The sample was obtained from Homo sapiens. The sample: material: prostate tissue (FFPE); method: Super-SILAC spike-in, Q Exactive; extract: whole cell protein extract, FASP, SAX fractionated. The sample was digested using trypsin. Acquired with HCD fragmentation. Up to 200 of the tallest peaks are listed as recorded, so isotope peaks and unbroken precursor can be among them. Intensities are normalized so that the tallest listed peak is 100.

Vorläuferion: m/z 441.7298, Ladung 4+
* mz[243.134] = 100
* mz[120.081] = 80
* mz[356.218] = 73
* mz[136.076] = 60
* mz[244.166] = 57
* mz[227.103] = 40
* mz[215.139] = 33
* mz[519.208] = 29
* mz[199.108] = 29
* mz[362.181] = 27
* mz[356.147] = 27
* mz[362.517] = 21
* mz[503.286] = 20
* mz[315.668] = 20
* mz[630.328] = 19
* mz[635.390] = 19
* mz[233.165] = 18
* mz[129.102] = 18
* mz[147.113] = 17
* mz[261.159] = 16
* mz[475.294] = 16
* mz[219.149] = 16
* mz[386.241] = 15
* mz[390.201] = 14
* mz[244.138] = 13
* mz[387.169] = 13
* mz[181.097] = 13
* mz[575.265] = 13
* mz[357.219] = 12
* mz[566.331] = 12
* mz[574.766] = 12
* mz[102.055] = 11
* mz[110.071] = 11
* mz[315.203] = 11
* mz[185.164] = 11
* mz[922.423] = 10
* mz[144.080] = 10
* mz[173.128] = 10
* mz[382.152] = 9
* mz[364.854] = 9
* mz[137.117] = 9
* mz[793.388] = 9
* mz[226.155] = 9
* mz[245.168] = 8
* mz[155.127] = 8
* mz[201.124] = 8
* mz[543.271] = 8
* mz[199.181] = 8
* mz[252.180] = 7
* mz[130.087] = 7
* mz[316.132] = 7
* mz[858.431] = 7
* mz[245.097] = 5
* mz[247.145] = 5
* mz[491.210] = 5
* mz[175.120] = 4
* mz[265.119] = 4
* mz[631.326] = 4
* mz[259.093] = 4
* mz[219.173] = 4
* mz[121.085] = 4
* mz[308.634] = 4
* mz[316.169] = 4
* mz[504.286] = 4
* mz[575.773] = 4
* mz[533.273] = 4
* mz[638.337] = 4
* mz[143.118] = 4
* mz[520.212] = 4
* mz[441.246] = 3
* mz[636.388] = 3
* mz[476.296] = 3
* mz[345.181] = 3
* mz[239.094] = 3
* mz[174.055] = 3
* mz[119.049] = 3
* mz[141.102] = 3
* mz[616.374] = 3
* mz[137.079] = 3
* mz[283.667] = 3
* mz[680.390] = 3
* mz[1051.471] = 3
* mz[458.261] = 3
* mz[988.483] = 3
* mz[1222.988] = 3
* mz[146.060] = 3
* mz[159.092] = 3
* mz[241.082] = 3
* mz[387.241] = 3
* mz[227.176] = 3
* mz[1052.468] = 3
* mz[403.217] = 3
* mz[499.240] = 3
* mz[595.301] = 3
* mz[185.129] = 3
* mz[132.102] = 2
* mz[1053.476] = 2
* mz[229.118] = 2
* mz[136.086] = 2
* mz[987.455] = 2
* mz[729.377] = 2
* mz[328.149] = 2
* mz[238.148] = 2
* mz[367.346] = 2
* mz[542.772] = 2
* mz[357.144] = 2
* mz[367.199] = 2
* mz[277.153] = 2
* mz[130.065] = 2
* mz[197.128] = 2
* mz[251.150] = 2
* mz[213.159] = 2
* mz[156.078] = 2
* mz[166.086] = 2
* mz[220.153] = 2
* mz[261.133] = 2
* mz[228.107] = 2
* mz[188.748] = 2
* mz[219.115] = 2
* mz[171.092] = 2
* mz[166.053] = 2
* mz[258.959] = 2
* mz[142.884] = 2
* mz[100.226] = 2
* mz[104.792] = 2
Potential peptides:
* LELFLPEEYPM[+15.9949]AAPK	99%
Modifications: oxidation on M11
Calculated mass: 1762.8852 Da
Backbone bonds with an ion: 13 of 14
Order not shown by the fragments: L1-E2
Fragment annotation: imm E = 102.055; imm F = 120.081; imm F isotope = 121.085; y1-H2O+ = 129.102; y1-NH3+ = 130.087; imm Y = 136.076; imm Y isotope = 137.079; y1+ = 147.113; int(PE-CO) = 199.108; a2+ = 215.139; y2-H2O+ = 226.155; int(PE) = 227.103; int(PE) isotope = 228.107; int(LF-CO) = 233.165; int(EE-H2O) = 241.082; b2+ = 243.134; b2+ isotope = 244.138; y2+ = 244.166; int(PM[+15.9949]) = 245.097; y2+ isotope = 245.168; int(EE) = 259.093; int(LF) = 261.159; y6-CH4SO++ = 283.667; y3+ = 315.203; y6++ = 315.668; int(PM[+15.9949]A) = 316.132; y6++ isotope = 316.169; int(PEE) = 356.147; b3+ = 356.218; b3+ isotope = 357.219; y4+ = 386.241; int(PM[+15.9949]AA) = 387.169; y4+ isotope = 387.241; int(ELF) = 390.201; a4+ = 475.294; a4+ isotope = 476.296; b4+ = 503.286; b4+ isotope = 504.286; int(PEEY) = 519.208; int(PEEY) isotope = 520.212; y5+ = 533.273; y10-CH4SO++ = 542.772; y6-CH4SO+ = 566.331; y10++ = 574.766; y10++ isotope = 575.265; b5+ = 616.374; y6+ = 630.328; y6+ isotope = 631.326; y7+ = 793.388; y8-CH4SO+ = 858.431; y8+ = 922.423; y9+ = 1051.471; y9+ isotope = 1052.468; y9+ 2nd isotope = 1053.476